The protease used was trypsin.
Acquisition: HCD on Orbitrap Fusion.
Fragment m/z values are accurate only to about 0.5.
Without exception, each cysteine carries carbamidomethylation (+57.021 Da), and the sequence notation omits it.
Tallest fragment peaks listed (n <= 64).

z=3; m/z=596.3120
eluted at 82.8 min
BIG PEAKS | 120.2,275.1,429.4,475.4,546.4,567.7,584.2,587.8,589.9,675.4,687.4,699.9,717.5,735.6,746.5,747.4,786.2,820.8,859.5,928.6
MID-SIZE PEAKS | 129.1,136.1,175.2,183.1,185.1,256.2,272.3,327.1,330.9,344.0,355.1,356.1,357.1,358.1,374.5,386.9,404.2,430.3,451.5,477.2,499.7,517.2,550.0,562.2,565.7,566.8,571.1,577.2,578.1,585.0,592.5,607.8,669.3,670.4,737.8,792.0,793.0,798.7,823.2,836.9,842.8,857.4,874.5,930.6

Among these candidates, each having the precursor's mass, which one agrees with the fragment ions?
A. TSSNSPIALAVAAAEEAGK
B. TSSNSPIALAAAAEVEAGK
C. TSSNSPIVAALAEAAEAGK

Best fit: C
Matched ions (b and y): 8 for A, 6 for B and 16 for C.

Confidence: very strong
Fragment ions:
ion	m/z
y8	746.5
y7	675.4
y15^2	699.9
b9^2	429.4
y6	546.4
y3	275.1
y9	859.5
y5	475.4
b7	687.4
b10	928.6
b18^2	820.8
y8 iso1	747.4
y13^2	607.8
y4	404.2
b5	477.2
b7-18	669.3
b9	857.4
y10	930.6
y1-18	129.1